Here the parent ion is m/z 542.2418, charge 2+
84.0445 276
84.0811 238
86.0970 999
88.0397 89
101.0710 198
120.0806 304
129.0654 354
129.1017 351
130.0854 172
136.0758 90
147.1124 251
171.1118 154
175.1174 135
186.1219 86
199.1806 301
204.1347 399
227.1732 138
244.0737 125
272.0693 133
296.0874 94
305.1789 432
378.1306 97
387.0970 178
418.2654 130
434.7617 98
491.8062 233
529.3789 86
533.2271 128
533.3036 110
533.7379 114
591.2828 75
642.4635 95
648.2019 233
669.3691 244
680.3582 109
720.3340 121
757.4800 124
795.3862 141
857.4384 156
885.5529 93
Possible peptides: {"QC[Carbamidomethyl]DFDITGK": "very strong"}
Modified residues: carbamidomethylation on C2
Molecular formula: C45H70N12O17S
Calculated mass: 1082.4703 Da
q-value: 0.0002
Protein match: Vacuolar protein sorting/targeting protein VPS10 (PEP1, P32319)
Position in protein: 1247-1255
Protein's organism: Saccharomyces cerevisiae
Precursor neutral mass: 1082.469 Da
Stretches of unproven order: Q1-C2, F4-D5
What each peak is:
84.0445 276 Imm-Q-NH3
84.0811 238 Imm-K-NH3
86.0970 999 Imm-L/I
88.0397 89 Imm-D
101.0710 198 a(1)+
120.0806 304 Imm-F
129.0654 354 ?
129.1017 351 y(1)-H2O+
130.0854 172 y(1)-NH3+
136.0758 90 ?
147.1124 251 y(1)+
171.1118 154 ?
175.1174 135 ?
186.1219 86 y(2)-H2O+
199.1806 301 ?
204.1347 399 y(2)+
227.1732 138 ?
244.0737 125 ?
272.0693 133 b(2)-NH3+
296.0874 94 ?
305.1789 432 y(3)+
378.1306 97 int. DFD
387.0970 178 b(3)-NH3+
418.2654 130 y(4)+
434.7617 98 ?
491.8062 233 ?
529.3789 86 ?
533.2271 128 ?
533.3036 110 ?
533.7379 114 ?
591.2828 75 ?
642.4635 95 ?
648.2019 233 b(5)-H2O+
669.3691 244 ?
680.3582 109 y(6)+
720.3340 121 ?
757.4800 124 ?
795.3862 141 y(7)+
857.4384 156 ?
885.5529 93 ?

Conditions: Origin (species): Saccharomyces cerevisiae. Experimental condition: strain: S288c (ATCC 204508); material: tryptic digest of whole cells with spiked-in protein digests; spike-in mixture: sample 1. Protein cleavage by trypsin. Measured on Q Exactive (HCD).